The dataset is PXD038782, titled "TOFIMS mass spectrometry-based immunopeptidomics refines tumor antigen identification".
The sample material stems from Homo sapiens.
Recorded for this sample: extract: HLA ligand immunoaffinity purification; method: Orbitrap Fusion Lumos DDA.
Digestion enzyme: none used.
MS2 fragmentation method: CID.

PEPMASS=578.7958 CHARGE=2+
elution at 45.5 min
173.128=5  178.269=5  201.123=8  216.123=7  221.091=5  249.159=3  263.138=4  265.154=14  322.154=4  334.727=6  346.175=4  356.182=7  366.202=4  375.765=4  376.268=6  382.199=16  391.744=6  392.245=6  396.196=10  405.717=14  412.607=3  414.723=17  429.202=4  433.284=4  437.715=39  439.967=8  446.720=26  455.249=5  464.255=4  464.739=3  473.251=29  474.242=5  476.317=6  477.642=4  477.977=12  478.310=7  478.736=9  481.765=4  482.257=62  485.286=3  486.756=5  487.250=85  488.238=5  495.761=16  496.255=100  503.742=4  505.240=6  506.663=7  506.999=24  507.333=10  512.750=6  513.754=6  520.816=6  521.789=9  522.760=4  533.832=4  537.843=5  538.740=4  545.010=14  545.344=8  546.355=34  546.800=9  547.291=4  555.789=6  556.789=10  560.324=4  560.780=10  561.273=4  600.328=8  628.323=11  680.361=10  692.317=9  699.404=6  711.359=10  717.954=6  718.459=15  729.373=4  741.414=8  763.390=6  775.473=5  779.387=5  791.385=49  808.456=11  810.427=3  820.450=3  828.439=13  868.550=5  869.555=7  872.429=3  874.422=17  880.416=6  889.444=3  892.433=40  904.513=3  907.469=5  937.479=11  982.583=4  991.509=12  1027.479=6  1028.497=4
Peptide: YPRM(ox)QVTVF
Conf.: 0.90
Mods: oxidation on M4
Molecular formula: C53H81N13O14S
Theoretical neutral mass: 1155.5747 Da
Error: +2.1 ppm
Bond coverage: 4 of 8
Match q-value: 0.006
Assignments: 265.154 y2, 366.202 y3, 396.196 b6²⁺, 437.715 b7-H2O²⁺, 446.720 b7²⁺, 487.250 b8-H2O²⁺, 496.255 b8²⁺, 628.323 b5-CH4SO, 692.317 b5, 729.373 int. PRM(ox)QVT, 763.390 a6, 791.385 b6, 828.439 b7-CH4SO, 874.422 b7-H2O, 892.433 b7, 991.509 b8